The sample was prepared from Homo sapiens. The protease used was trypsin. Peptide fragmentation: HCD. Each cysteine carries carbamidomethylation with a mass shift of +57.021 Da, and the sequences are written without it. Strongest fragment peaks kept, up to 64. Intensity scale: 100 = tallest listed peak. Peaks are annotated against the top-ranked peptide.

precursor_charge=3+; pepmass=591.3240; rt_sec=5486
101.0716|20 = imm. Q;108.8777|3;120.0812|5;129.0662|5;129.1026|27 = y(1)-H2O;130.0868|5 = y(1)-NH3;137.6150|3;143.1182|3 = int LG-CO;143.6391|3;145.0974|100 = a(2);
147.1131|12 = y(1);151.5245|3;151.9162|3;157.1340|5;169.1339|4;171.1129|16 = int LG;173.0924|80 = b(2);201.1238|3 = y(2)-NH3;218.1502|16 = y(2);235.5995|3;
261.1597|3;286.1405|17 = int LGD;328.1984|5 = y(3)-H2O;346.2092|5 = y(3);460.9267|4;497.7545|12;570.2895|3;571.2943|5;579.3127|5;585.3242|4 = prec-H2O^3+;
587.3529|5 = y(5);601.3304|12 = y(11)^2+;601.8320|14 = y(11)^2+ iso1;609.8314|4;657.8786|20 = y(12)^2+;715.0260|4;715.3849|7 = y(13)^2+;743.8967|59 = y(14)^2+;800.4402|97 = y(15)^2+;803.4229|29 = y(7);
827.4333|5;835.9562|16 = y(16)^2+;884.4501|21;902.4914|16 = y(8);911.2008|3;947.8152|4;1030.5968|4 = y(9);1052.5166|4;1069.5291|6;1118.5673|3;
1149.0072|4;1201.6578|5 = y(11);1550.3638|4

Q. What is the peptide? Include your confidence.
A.
#1 TALGDIGNKVSEQLQAK [secure]